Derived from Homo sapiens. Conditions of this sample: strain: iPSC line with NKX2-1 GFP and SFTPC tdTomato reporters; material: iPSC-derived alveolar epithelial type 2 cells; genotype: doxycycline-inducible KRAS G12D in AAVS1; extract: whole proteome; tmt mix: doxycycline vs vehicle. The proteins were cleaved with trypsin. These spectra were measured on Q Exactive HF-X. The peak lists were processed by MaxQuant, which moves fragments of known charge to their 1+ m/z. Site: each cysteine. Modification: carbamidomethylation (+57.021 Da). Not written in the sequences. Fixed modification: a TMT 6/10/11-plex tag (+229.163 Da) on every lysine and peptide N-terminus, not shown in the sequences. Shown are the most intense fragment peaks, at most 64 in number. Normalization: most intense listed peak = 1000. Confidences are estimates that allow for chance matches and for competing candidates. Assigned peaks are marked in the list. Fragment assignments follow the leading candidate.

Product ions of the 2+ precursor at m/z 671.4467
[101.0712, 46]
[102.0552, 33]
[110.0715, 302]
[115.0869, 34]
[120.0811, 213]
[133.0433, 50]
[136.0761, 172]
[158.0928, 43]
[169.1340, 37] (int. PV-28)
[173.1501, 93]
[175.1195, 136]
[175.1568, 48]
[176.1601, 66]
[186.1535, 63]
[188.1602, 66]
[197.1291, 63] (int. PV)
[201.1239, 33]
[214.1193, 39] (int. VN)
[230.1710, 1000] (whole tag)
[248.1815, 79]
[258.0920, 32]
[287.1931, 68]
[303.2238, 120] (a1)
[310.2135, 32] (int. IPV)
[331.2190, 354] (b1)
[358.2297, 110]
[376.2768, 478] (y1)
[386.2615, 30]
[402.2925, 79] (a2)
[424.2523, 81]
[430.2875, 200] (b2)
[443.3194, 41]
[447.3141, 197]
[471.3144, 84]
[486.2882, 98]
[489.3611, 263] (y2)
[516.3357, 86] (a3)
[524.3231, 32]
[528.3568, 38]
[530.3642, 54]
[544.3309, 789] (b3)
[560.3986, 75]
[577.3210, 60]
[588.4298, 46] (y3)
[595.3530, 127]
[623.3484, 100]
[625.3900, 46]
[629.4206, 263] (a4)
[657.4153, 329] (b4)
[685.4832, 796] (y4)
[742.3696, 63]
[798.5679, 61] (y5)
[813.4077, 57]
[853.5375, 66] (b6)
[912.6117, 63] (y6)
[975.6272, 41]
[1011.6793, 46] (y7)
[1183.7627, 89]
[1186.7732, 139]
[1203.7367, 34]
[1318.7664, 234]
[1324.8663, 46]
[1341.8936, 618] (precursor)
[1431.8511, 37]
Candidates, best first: {"TVNIPVLK": "99%"}
Modifications: only the fixed ones
Molecular formula: C57[13C]8H114N12[15N]2O15
Calculated monoisotopic mass: 1340.8797 Da
Explained intensity: 63%
Cleavages seen: 7 of 7
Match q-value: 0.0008
Neutral mass: 1340.879 Da